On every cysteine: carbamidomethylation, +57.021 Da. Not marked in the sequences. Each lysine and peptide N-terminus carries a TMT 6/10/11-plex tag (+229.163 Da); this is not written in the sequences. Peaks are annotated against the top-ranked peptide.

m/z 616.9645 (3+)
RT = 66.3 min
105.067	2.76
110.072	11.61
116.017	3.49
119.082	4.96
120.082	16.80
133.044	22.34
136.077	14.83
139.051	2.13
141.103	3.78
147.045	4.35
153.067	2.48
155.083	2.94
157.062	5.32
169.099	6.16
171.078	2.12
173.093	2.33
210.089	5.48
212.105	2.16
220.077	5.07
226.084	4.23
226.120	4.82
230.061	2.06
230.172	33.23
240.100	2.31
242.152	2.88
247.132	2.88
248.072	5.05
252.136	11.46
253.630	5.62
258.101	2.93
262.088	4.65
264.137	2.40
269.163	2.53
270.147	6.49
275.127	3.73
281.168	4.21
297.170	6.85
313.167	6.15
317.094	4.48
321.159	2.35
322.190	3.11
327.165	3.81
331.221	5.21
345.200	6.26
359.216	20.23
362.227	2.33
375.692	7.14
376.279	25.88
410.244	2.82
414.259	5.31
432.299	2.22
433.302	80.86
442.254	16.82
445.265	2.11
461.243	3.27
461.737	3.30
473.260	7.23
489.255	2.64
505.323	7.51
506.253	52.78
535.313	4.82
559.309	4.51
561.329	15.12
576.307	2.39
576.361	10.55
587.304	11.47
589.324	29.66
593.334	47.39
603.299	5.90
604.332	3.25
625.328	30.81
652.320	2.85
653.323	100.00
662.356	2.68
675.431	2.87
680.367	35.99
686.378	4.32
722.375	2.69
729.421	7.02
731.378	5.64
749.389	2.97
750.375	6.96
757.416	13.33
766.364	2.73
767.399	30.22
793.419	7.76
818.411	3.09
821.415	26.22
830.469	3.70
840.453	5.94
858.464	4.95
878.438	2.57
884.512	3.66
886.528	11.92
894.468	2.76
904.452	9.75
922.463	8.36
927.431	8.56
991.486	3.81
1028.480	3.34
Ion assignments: {"y1": 376.28, "y2": 433.30, "y3": 593.33, "y3(2+)": 297.17, "y4": 680.37, "y5": 767.40, "y6": 927.43, "y7": 1028.48, "b1": 359.22, "b2": 506.25, "b3": 653.32, "b4": 750.38, "b5": 821.42, "b6": 922.46, "y3-NH3": 576.31, "y4-H2O": 662.36, "y5-H2O": 749.39, "y5-NH3(2+)": 375.69, "b2-CH4SO": 442.25, "b3-CH4SO": 589.32, "b4-CH4SO": 686.38, "b5-CH4SO": 757.42, "b6-CH4SO": 858.46, "b6-H2O": 904.45, "a1": 331.22, "a3": 625.33, "a5": 793.42, "a6": 894.47, "internal-PA-CO": 141.10, "internal-AT-H2O": 155.08, "internal-PA": 169.10, "internal-AT": 173.09, "internal-CS-CO": 220.08, "internal-CS-H2O": 230.06, "internal-CS": 248.07, "internal-PAT-H2O": 252.14, "internal-TC": 262.09, "internal-PAT": 270.15, "imm F": 120.08, "imm C(cam)": 133.04, "cleaved tag": 230.17}
Best candidate: EM[+15.9949]FPATCSSCGK
Assignment confidence: 99%
Close rivals: none
Modifications: oxidation on M2; Calculated mass: 1847.8622 Da; Precursor error: +5.1 ppm; Explained intensity: 72%; Bonds covered: 11 of 11; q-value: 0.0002; Observed mass: 1847.872 Da

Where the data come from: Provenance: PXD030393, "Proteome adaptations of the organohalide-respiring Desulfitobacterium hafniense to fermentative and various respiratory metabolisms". Species of origin: Desulfitobacterium hafniense DCB-2. Proteolytic enzyme: trypsin. Spectra from Orbitrap Fusion Lumos, fragmentation method HCD.